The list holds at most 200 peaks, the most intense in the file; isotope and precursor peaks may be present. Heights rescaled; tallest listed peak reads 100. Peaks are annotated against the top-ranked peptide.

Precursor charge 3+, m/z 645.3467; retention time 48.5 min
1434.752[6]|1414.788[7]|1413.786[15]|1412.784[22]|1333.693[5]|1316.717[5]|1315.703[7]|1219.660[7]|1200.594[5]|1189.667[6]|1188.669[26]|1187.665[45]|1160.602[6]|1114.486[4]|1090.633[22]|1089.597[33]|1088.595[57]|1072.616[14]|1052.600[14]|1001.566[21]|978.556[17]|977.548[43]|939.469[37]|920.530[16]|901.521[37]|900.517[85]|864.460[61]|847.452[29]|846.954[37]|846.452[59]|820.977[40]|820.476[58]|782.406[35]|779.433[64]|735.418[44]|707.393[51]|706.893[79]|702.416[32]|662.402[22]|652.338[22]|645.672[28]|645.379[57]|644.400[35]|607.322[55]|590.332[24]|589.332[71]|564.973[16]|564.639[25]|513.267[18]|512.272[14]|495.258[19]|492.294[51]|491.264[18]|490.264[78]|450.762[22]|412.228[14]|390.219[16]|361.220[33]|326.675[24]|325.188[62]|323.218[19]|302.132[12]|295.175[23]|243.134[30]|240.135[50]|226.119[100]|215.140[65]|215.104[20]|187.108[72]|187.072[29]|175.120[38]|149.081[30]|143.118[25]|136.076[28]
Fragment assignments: 175.120 -> y1 +R | 492.294 -> y4 +GFI | 607.322 -> y5 +D | 735.418 -> y6 +K | 864.460 -> y7 +E | 977.548 -> y8 +L | 1090.633 -> y9 +L | 1219.660 -> y10 +E | 1434.752 -> y12 +TN | 782.406 -> y13++ +E | 846.452 -> y14++ +K | 564.639 -> y14+++ | 243.134 -> b2 +LE | 1072.616 -> y9-H2O | 1315.703 -> y11-H2O | 939.469 -> b8-H2O | 215.140 -> a2 | 564.973 -> y14+++ M+1 | 846.954 -> y14++ M+1 | 847.452 -> y14++ M+2 | 978.556 -> y8 M+1 | 1316.717 -> y11-H2O M+1
Top candidate: LEKETNELLEKDGFIR, probability 0.99
Chemical formula: C85H140N22O29
Monoisotopic mass: 1933.0157 Da
Precursor error: +1.4 ppm
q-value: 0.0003
Species: Plasmodium falciparum
Measured neutral mass: 1933.018 Da
Stretches of unproven order: L1-E2, T5-N6, G13-I15

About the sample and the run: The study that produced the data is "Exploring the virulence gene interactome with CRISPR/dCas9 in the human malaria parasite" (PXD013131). The sample comes from Plasmodium falciparum 3D7. Formaldehyde cross-linked ring-stage parasites, nuclear chromatin sonicated, anti-HA immunoprecipitation of dCas9-3HA, on-bead trypsin/LysC digestion, C18 StageTip desalting; nanoLC-MS/MS data-dependent label-free on Q Exactive HF-X. Experimental condition: strain: 3D7. Digestion protease: trypsin. Instrument: Q Exactive HF-X, HCD.